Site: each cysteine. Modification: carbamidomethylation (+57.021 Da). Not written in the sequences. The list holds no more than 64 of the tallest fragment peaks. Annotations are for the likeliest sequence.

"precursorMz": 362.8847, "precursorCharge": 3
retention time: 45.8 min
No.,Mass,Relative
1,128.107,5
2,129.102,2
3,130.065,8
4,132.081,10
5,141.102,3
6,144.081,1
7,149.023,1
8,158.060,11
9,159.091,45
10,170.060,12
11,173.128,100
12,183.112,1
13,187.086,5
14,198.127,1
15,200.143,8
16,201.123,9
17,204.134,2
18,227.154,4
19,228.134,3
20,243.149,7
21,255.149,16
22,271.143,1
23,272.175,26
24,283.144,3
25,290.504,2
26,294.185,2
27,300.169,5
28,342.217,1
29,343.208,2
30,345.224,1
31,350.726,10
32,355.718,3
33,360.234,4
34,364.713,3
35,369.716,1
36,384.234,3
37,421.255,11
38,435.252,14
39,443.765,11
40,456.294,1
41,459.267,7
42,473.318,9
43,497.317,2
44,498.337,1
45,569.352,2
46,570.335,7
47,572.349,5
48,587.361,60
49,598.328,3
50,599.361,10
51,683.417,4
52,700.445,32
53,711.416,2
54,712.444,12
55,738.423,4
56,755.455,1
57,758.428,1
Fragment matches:
| m/z | ion |
|---|---|
| 204.13 | y2 +GK |
| 360.23 | y3 +R |
| 473.32 | y4 +I |
| 587.36 | y5 +N |
| 294.19 | y5²⁺ |
| 700.45 | y6 +L |
| 350.73 | y6²⁺ |
| 443.77 | y7²⁺ +W |
| 201.12 | b2 +SL |
| 129.10 | y1-H2O |
| 343.21 | y3-NH3 |
| 456.29 | y4-NH3 |
| 570.34 | y5-NH3 |
| 683.42 | y6-NH3 |
| 435.25 | y7-NH3²⁺ |
| 183.11 | b2-H2O |
| 173.13 | a2 |
| 228.13 | int(LN) |
| 272.18 | int(LW-CO) |
| 300.17 | int(LW) |
| 384.23 | int(NIR) |
| 497.32 | int(LNIR) |
| 159.09 | immonium W |
First choice: SLWLNIRGK (0.99)
Modified residues: none | Formula: C50H83N15O12 | Mass error: -2.1 ppm | Matched intensity: 68% | Cleavages seen: 6 of 8 | Protein's organism: Homo sapiens | Observed mass: 1085.632 Da

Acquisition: Species of origin: Homo sapiens. Digestion was done with trypsin. The technique used to fragment the peptides was HCD.